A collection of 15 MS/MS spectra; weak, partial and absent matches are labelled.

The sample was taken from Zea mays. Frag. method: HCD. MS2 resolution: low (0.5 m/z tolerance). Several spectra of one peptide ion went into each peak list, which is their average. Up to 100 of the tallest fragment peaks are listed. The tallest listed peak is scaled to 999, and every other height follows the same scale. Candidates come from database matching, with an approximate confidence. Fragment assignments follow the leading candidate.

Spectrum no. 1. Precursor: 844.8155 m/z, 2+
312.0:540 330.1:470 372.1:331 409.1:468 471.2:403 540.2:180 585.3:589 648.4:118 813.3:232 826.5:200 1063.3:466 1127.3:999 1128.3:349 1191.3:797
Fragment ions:
m/z 312.0: b(3)-H2O
m/z 330.1: b(3)
m/z 409.1: b(4)-H2O
m/z 540.2: y(5)-H2O
m/z 648.4: b(7)-H2O
m/z 813.3: b(8)
m/z 1191.3: y(12)
Peptide: EEAPAPAM(ox)GGGM(ox)GGM(ox)DY
P(correct): 60%
Other contenders: other (40%)

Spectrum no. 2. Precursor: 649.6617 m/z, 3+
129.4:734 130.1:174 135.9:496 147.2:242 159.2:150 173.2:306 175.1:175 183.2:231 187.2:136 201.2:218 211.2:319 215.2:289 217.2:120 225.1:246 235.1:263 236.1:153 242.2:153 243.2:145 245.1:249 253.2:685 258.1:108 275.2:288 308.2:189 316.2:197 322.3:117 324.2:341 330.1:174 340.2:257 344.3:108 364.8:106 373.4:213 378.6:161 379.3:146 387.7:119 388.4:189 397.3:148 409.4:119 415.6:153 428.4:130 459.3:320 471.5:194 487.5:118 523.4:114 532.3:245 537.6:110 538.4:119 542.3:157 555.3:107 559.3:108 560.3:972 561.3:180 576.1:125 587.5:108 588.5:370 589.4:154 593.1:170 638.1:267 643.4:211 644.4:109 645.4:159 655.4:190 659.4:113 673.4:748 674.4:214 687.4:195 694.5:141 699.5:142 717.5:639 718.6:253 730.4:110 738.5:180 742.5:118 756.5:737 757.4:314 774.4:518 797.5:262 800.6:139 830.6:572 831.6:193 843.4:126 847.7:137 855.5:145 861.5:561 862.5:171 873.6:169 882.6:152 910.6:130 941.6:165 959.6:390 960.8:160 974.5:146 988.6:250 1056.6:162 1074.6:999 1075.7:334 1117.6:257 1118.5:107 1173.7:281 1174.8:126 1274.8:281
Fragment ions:
m/z 147.2: y(1)
m/z 225.1: a(2)
m/z 235.1: b(2)-H2O
m/z 253.2: b(2)
m/z 275.2: y(2)
m/z 340.2: b(3)
m/z 388.4: y(3)
m/z 397.3: b(4)
m/z 428.4: b(8)-H2O²⁺
m/z 459.3: y(4)
m/z 532.3: a(5)
m/z 542.3: b(5)-H2O
m/z 559.3: b(10)²⁺
m/z 560.3: b(5)
m/z 561.3: b(5) isotope
m/z 587.5: y(10)²⁺
m/z 588.5: y(5)
m/z 589.4: y(5) isotope
m/z 638.1: y(11)²⁺
m/z 645.4: a(6)
m/z 655.4: b(6)-H2O
m/z 673.4: b(6)
m/z 674.4: b(6) isotope
m/z 694.5: y(12)²⁺
m/z 699.5: y(6)-H2O
m/z 717.5: y(6)
m/z 718.6: y(6) isotope
m/z 774.4: b(7)
m/z 830.6: y(7)
m/z 831.6: y(7) isotope
m/z 855.5: b(8)-H2O
m/z 873.6: b(8)
m/z 959.6: y(8)
m/z 960.8: y(8) isotope
m/z 1074.6: y(9)
m/z 1075.7: y(9) isotope
m/z 1117.6: b(10)
m/z 1118.5: b(10) isotope
m/z 1173.7: y(10)
m/z 1174.8: y(10) isotope
m/z 1274.8: y(11)
Peptide: DHSGYITVDELEEALKK
P(correct): 99%

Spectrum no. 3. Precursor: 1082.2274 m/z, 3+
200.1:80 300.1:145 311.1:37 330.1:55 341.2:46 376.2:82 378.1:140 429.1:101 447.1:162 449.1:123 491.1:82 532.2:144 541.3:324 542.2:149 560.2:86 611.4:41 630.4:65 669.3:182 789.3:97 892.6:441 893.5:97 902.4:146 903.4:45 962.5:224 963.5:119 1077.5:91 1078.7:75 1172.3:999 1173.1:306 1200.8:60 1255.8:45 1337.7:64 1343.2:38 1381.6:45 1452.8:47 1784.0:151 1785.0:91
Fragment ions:
m/z 449.1: b(4)
m/z 541.3: y(5)
m/z 542.2: y(5) isotope
m/z 669.3: y(6) or y(12)²⁺
m/z 789.3: b(7)
m/z 892.6: y(16)²⁺
m/z 902.4: b(8)
m/z 903.4: b(8) isotope
m/z 962.5: y(9)
m/z 963.5: y(9) isotope
m/z 1077.5: y(10)
m/z 1172.3: y(21)²⁺
m/z 1337.7: y(12)
m/z 1452.8: y(13)
m/z 1784.0: y(16)
m/z 1785.0: y(16) isotope
Peptide: ADFDLLNLPDSFLPSFDFIDGHVKPVLGR
P(correct): 90%

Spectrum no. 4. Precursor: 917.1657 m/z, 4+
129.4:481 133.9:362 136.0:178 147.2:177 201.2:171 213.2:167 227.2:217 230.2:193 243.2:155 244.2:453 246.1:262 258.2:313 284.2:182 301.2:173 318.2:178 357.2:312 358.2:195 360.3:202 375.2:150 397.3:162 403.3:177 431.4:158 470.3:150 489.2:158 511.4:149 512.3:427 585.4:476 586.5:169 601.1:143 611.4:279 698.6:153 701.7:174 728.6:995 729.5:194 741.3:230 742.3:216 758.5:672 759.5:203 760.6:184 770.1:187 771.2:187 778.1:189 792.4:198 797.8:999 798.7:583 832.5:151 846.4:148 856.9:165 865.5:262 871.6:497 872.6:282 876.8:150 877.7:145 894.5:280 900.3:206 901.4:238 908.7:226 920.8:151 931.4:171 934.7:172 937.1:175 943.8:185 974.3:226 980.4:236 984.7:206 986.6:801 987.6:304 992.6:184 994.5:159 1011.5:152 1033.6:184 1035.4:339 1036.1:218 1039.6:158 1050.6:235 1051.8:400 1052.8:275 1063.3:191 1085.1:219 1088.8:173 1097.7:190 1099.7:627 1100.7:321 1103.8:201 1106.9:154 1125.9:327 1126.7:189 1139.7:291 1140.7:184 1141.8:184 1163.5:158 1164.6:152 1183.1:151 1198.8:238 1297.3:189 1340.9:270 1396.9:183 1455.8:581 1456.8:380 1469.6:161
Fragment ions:
m/z 227.2: b(2)-NH3
m/z 244.2: b(2)
m/z 246.1: y(2)
m/z 284.2: b(3)-NH3
m/z 301.2: b(3)
m/z 375.2: y(3)
m/z 397.3: b(5)-H2O
m/z 512.3: y(4)
m/z 611.4: y(5)
m/z 728.6: y(12)²⁺
m/z 758.5: y(6)
m/z 759.5: y(6) isotope
m/z 778.1: y(13)²⁺
m/z 792.4: b(17)-H2O²⁺
m/z 871.6: y(7)
m/z 872.6: y(7) isotope
m/z 934.7: b(19)²⁺
m/z 986.6: y(8)
m/z 987.6: y(8) isotope
m/z 1099.7: y(9)
m/z 1100.7: y(9) isotope
m/z 1198.8: y(10)
m/z 1297.3: y(22)²⁺
m/z 1340.9: y(23)²⁺ or b(26)²⁺
m/z 1455.8: y(12)
m/z 1456.8: y(12) isotope
m/z 1469.6: y(25)²⁺
Peptide: DQGGGGGAEEQSGTQLEHEEDVPC(cam)VLDIFVHEAR
P(correct): 99%

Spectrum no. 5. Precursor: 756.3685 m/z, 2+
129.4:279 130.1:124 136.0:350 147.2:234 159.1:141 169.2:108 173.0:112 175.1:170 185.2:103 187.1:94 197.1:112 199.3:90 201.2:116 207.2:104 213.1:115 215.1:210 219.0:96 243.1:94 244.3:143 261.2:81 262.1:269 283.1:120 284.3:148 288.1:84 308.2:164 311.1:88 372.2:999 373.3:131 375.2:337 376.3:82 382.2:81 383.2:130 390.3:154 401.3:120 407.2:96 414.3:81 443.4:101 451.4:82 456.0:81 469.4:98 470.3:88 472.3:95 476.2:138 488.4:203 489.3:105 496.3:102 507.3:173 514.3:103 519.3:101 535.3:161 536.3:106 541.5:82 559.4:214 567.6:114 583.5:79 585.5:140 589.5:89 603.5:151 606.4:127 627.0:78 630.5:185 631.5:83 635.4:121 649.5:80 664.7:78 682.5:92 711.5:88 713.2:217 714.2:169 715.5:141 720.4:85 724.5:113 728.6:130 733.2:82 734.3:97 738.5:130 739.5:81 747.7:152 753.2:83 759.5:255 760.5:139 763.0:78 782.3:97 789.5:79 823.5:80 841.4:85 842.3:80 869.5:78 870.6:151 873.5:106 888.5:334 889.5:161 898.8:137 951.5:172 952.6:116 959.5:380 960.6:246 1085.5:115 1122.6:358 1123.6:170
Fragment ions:
m/z 130.1: y(1)-NH3
m/z 136.0: Y immonium
m/z 147.2: y(1)
m/z 215.1: a(2)
m/z 243.1: b(2)
m/z 262.1: y(2)
m/z 372.2: b(3)-H2O
m/z 373.3: b(3)-H2O isotope
m/z 375.2: y(3)
m/z 376.3: y(3) isotope
m/z 390.3: b(3)
m/z 488.4: y(4)
m/z 535.3: b(4)-H2O
m/z 559.4: y(5)
m/z 606.4: b(5)-H2O
m/z 630.5: y(6)
m/z 631.5: y(6) isotope
m/z 747.7: prec-H2O²⁺
m/z 759.5: y(7)
m/z 760.5: y(7) isotope
m/z 888.5: y(8)
m/z 889.5: y(8) isotope
m/z 959.5: y(9)
m/z 960.6: y(9) isotope
m/z 1122.6: y(10)
m/z 1123.6: y(10) isotope
Peptide: ELM(ox)YAEEAAILDK
P(correct): 99%

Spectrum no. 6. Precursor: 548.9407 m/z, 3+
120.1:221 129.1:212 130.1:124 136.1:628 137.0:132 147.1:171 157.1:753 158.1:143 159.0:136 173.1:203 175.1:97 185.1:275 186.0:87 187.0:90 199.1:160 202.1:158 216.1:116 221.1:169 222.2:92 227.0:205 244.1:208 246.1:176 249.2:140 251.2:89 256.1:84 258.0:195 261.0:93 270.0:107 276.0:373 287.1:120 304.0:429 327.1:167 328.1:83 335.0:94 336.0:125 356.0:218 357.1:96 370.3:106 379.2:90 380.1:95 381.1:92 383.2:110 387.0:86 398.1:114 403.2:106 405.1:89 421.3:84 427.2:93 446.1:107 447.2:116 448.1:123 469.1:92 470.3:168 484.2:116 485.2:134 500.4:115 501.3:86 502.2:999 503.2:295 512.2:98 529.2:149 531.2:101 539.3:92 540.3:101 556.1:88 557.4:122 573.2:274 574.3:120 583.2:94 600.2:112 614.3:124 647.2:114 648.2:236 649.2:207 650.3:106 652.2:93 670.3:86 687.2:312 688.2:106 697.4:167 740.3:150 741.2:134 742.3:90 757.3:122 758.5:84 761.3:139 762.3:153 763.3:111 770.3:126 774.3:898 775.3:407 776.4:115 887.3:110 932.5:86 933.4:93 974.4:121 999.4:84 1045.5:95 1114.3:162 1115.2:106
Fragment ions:
m/z 147.1: y(1)
m/z 157.1: a(2)
m/z 185.1: b(2)
m/z 276.0: y(2)
m/z 405.1: y(3)
m/z 484.2: y(4)-H2O
m/z 485.2: y(4)-NH3
m/z 502.2: y(4)
m/z 503.2: y(4) isotope
m/z 512.2: b(5)-NH3
m/z 529.2: b(5)
m/z 573.2: y(5)
m/z 574.3: y(5) isotope
m/z 600.2: b(6)
m/z 670.3: y(6)-NH3
m/z 687.2: y(6)
m/z 688.2: y(6) isotope
m/z 757.3: y(7)-NH3
m/z 774.3: y(7)
m/z 775.3: y(7) isotope
m/z 887.3: y(8)
m/z 974.4: y(9)
m/z 1045.5: y(10)
Peptide: AIENTAASISNAPEEK
P(correct): 99%

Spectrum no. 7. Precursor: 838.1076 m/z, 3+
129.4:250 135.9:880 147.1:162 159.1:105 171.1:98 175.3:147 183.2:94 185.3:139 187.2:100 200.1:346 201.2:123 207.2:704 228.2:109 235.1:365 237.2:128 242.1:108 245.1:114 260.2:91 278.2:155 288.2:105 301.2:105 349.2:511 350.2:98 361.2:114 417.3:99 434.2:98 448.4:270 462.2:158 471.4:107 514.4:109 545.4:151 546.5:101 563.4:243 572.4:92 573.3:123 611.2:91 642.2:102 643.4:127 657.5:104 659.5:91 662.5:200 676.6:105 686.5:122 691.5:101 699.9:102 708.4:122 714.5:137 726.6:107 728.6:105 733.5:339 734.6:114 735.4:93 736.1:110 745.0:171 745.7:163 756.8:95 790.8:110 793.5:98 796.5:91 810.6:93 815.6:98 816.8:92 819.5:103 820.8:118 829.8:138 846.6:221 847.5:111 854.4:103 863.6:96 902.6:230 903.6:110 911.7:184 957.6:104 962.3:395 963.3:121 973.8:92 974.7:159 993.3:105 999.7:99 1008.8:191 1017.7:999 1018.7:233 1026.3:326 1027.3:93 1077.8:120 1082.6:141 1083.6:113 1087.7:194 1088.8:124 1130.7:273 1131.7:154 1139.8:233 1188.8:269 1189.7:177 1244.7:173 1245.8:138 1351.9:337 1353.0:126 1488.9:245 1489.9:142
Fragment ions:
m/z 147.1: y(1)
m/z 207.2: a(2)
m/z 235.1: b(2)
m/z 260.2: y(2)
m/z 349.2: b(3)
m/z 350.2: b(3) isotope
m/z 361.2: y(3)
m/z 448.4: y(4)
m/z 462.2: b(4)
m/z 545.4: y(5)-H2O
m/z 563.4: y(5)
m/z 572.4: b(5)-H2O
m/z 573.3: b(5)-NH3
m/z 662.5: y(6)
m/z 676.6: y(12)²⁺
m/z 733.5: y(7)
m/z 734.6: y(7) isotope
m/z 745.0: y(13)²⁺
m/z 846.6: y(8)
m/z 847.5: y(8) isotope
m/z 854.4: b(7)
m/z 911.7: y(16)²⁺
m/z 957.6: y(9)-NH3
m/z 962.3: y(17)²⁺
m/z 974.7: y(9)
m/z 1026.3: y(18)²⁺
m/z 1082.6: y(19)²⁺
m/z 1087.7: y(10)
m/z 1088.8: y(10) isotope
m/z 1139.8: y(20)²⁺
m/z 1188.8: y(11)
m/z 1189.7: y(11) isotope
m/z 1351.9: y(12)
m/z 1353.0: y(12) isotope
m/z 1488.9: y(13)
m/z 1489.9: y(13) isotope
Peptide: AYNIQTYAVHYTLQLAVDSTIK
P(correct): 99%

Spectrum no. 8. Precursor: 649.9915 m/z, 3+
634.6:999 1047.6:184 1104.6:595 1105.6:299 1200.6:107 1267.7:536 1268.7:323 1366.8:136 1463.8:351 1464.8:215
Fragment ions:
m/z 634.6: y(11)²⁺
m/z 1047.6: y(9)
m/z 1104.6: y(10)
m/z 1105.6: y(10) isotope
m/z 1267.7: y(11)
m/z 1268.7: y(11) isotope
m/z 1366.8: y(12)
m/z 1463.8: y(13)
m/z 1464.8: y(13) isotope
Peptide: AEGNLPVYGFHDPASFVK
P(correct): 90%

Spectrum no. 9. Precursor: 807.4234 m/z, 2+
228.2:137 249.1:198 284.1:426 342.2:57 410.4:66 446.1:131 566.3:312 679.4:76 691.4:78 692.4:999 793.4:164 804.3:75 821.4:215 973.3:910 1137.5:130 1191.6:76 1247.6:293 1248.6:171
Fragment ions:
m/z 566.3: y(6)
m/z 691.4: b(8)-NH3
m/z 793.4: y(8)
m/z 804.3: b(9)-NH3
m/z 821.4: b(9)
m/z 1247.6: y(13)
m/z 1248.6: y(13) isotope
Peptide: AASHGGLNLVQGAFSGK
P(correct): 90%

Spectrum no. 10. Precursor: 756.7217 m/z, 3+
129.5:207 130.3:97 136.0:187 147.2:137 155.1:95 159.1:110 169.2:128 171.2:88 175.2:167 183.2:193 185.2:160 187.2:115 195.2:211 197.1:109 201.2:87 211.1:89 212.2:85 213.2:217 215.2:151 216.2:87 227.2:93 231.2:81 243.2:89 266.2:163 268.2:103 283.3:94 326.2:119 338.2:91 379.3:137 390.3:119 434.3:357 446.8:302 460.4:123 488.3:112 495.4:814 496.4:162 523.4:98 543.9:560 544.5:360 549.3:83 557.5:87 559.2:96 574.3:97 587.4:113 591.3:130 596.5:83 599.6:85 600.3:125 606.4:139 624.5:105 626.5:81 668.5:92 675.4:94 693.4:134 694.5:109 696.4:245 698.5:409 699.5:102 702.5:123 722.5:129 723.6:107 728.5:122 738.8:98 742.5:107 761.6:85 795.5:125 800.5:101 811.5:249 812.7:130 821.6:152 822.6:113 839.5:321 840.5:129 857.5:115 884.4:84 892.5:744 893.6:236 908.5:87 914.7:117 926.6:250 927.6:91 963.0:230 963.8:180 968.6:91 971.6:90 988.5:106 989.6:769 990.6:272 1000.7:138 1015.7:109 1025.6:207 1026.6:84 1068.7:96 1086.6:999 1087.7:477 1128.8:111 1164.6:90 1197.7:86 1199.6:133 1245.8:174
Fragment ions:
m/z 175.2: y(1)
m/z 213.2: b(2)-H2O
m/z 231.2: b(2)
m/z 326.2: b(3)-H2O
m/z 434.3: y(4)
m/z 446.8: y(8)²⁺
m/z 495.4: y(9)²⁺
m/z 543.9: y(10)²⁺
m/z 549.3: y(5)
m/z 696.4: y(6)
m/z 722.5: b(7)
m/z 795.5: y(7)
m/z 892.5: y(8)
m/z 893.6: y(8) isotope
m/z 914.7: y(18)²⁺
m/z 963.0: y(19)²⁺
m/z 971.6: y(9)-H2O
m/z 989.6: y(9)
m/z 990.6: y(9) isotope
m/z 1086.6: y(10)
m/z 1087.7: y(10) isotope
Peptide: ETLPPALGSTSQPPPVFDGTTR
P(correct): 99%

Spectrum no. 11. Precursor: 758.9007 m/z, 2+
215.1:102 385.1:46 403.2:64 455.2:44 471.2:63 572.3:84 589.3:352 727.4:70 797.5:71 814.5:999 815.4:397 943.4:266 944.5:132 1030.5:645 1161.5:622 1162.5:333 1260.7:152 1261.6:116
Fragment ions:
m/z 572.3: y(5)-NH3 or y(10)-H2O²⁺
m/z 589.3: y(5)
m/z 797.5: y(7)-NH3
m/z 814.5: y(7)
m/z 815.4: y(7) isotope
m/z 943.4: y(8)
m/z 944.5: y(8) isotope
m/z 1030.5: y(9)
m/z 1161.5: y(10)
m/z 1162.5: y(10) isotope
m/z 1260.7: y(11)
m/z 1261.6: y(11) isotope
Peptide: AGQVMSEPKPVFAR
P(correct): 90%

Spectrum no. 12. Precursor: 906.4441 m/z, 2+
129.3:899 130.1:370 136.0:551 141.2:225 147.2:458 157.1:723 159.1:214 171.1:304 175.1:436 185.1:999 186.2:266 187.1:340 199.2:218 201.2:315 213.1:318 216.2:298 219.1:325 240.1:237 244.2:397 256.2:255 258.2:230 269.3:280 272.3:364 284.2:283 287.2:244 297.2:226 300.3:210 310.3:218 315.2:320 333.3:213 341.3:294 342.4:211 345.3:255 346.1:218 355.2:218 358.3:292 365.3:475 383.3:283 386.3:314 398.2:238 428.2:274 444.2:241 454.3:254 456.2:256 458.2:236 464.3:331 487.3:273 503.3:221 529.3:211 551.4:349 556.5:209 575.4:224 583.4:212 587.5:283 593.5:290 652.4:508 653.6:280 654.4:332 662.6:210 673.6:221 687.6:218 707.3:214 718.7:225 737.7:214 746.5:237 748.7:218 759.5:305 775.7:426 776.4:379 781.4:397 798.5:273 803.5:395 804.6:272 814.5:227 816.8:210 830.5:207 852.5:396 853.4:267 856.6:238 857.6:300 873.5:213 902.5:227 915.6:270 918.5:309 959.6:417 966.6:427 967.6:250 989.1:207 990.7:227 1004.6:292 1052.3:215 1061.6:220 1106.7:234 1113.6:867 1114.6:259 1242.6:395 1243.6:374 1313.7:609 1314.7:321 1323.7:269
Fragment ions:
m/z 147.2: y(1)
m/z 157.1: a(2)
m/z 185.1: b(2)
m/z 256.2: b(3)
m/z 365.3: y(3)
m/z 428.2: b(5)
m/z 464.3: y(4)
m/z 551.4: y(5)
m/z 652.4: y(6)
m/z 781.4: y(7)
m/z 814.5: y(16)²⁺
m/z 852.5: y(8)
m/z 853.4: y(8) isotope
m/z 966.6: y(9)
m/z 967.6: y(9) isotope
m/z 1113.6: y(10)
m/z 1114.6: y(10) isotope
m/z 1242.6: y(11)
m/z 1243.6: y(11) isotope
m/z 1313.7: y(12)
m/z 1314.7: y(12) isotope
Peptide: ALAN(deam)GAAEFNAETSVFAK
P(correct): 99%

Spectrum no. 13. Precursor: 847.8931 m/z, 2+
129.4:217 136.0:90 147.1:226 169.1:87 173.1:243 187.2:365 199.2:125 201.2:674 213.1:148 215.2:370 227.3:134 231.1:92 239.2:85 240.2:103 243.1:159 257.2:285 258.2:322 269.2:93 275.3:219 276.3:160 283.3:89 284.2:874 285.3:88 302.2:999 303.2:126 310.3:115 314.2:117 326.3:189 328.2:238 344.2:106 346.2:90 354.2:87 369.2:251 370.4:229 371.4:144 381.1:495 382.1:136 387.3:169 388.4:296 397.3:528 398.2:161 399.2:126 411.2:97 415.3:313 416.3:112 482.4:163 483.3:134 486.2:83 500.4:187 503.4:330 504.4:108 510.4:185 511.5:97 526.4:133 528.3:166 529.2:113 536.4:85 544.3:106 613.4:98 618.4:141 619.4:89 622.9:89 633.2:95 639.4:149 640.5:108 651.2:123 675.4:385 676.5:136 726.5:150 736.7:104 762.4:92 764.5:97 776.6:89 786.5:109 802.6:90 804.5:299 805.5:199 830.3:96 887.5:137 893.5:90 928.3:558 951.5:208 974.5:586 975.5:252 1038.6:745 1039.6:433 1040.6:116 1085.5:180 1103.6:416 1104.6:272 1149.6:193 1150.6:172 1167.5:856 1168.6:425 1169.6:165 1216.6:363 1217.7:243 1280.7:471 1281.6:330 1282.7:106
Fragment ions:
m/z 147.1: y(1)
m/z 173.1: a(2)
m/z 201.2: b(2)
m/z 258.2: y(2)-NH3
m/z 275.3: y(2)
m/z 284.2: b(3)-H2O
m/z 302.2: b(3)
m/z 387.3: a(4)
m/z 388.4: y(3)
m/z 397.3: b(4)-H2O
m/z 398.2: b(4)-H2O isotope
m/z 415.3: b(4)
m/z 416.3: b(4) isotope
m/z 500.4: a(5)
m/z 503.4: y(4)
m/z 504.4: y(4) isotope
m/z 510.4: b(5)-H2O
m/z 528.3: b(5)
m/z 618.4: y(5)
m/z 639.4: b(6)-H2O
m/z 675.4: y(6)
m/z 676.5: y(6) isotope
m/z 726.5: b(7)-H2O
m/z 804.5: y(7)
m/z 805.5: y(7) isotope
m/z 951.5: y(8)
m/z 1038.6: y(9)
m/z 1039.6: y(9) isotope
m/z 1149.6: y(10)-H2O
m/z 1167.5: y(10)
m/z 1168.6: y(10) isotope
m/z 1280.7: y(11)
m/z 1281.6: y(11) isotope
Peptide: AETLLESM(ox)EGDDIQK
P(correct): 99%

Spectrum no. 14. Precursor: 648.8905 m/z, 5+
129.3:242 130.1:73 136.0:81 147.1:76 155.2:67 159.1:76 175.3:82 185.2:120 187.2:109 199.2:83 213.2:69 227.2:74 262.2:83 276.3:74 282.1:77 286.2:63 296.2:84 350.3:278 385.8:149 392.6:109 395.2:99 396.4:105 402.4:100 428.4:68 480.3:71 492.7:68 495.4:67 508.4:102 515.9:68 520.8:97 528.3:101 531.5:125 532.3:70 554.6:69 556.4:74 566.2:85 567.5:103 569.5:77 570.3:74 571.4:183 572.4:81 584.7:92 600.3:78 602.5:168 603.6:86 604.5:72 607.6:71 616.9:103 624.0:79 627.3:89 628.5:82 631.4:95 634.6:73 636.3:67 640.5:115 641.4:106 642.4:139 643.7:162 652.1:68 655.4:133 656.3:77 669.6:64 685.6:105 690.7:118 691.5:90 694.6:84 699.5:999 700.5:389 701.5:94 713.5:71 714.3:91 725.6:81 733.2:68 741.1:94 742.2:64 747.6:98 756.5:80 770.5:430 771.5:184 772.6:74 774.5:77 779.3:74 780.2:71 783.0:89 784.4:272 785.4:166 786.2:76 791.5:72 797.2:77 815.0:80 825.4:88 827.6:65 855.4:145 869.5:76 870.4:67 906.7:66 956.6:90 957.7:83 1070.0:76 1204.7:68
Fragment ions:
m/z 147.1: y(1)
m/z 350.3: y(6)²⁺
m/z 385.8: y(7)²⁺
m/z 395.2: b(4)
m/z 402.4: y(3)
m/z 428.4: b(8)²⁺
m/z 480.3: a(5)
m/z 508.4: b(5)
m/z 531.5: y(4)
m/z 602.5: y(5)
m/z 603.6: y(5) isotope
m/z 627.3: a(6)
m/z 643.7: y(18)³⁺
m/z 655.4: b(6)
m/z 690.7: b(19)³⁺
m/z 699.5: y(6)
m/z 700.5: y(6) isotope
m/z 770.5: y(7)
m/z 771.5: y(7) isotope
m/z 784.4: b(7)
m/z 785.4: b(7) isotope
m/z 815.0: b(15)²⁺
m/z 855.4: b(8)
m/z 869.5: y(8)
m/z 956.6: y(9)
Peptide: AADHIM(ox)EAEDDVDAEHSSESQ(deam)SVAPAEVRK
P(correct): 99%

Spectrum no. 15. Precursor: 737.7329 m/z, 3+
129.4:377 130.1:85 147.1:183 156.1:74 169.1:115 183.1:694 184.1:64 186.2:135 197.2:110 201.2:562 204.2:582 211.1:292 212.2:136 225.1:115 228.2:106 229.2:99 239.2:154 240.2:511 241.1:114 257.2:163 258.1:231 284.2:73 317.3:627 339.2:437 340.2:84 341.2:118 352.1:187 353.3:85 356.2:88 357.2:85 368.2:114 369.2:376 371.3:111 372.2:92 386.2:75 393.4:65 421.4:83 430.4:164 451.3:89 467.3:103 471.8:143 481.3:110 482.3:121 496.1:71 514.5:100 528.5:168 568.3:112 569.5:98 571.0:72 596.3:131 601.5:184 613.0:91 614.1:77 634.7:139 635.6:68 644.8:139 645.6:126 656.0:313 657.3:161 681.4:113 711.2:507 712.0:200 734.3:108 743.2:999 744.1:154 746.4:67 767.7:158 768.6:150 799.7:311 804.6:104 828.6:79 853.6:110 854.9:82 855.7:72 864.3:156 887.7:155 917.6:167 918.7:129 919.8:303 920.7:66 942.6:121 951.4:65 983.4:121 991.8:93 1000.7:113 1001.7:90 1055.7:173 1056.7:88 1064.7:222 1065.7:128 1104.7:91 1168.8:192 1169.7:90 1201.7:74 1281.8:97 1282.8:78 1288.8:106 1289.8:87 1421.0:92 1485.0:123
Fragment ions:
m/z 130.1: y(1)-NH3
m/z 147.1: y(1)
m/z 186.2: y(2)-H2O
m/z 201.2: a(2)
m/z 204.2: y(2)
m/z 317.3: y(3)
m/z 339.2: b(3)-H2O
m/z 430.4: y(4)
m/z 467.3: b(4)-H2O
m/z 596.3: b(5)-H2O
m/z 601.5: y(10)²⁺
m/z 644.8: y(11)²⁺
m/z 743.2: y(13)²⁺
m/z 799.7: y(14)²⁺
m/z 804.6: y(7)
m/z 864.3: y(15)²⁺
m/z 917.6: y(8)
m/z 1064.7: y(9)
m/z 1065.7: y(9) isotope
m/z 1201.7: y(10)
m/z 1288.8: y(11)
m/z 1289.8: y(11) isotope
m/z 1485.0: y(13)
Peptide: EVQQELPVSHFLM(ox)NLILGK
P(correct): 99%